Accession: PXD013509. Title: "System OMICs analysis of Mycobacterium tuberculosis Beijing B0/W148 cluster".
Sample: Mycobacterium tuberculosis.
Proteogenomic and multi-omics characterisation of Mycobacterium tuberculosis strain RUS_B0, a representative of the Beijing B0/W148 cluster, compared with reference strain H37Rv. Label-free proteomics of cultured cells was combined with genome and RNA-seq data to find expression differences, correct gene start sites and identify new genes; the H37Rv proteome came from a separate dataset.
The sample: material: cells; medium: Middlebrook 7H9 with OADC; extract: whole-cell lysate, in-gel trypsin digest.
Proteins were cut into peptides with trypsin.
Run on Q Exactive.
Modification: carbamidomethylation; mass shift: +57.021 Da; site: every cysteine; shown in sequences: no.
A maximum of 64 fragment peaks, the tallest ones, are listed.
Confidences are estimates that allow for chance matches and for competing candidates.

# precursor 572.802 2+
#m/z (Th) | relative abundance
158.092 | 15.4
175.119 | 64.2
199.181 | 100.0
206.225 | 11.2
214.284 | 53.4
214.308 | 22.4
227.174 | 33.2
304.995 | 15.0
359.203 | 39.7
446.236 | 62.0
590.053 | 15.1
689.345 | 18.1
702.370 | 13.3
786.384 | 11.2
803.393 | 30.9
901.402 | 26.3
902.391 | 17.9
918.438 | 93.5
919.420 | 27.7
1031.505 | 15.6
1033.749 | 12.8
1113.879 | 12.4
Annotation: {"158.092": "y1-NH3", "175.119": "y1", "199.181": "a2", "227.174": "b2", "359.203": "y3", "446.236": "y4", "689.345": "y6", "786.384": "b7", "803.393": "y7", "901.402": "y8-NH3", "918.438": "y8", "1031.505": "y9"}
Matches:
  LLDNDKSPSR - 0.99
Mods: none
Molecular formula: C47H81N15O18
Calculated monoisotopic mass: 1143.5884 Da
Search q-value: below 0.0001
From protein: Isocitrate dehydrogenase [NADP] 2 (icd-2, O53611)
Protein positions: 643-652
Organism: Mycobacterium tuberculosis
Order not fixed by the main ion series: D5-K6, P8-S9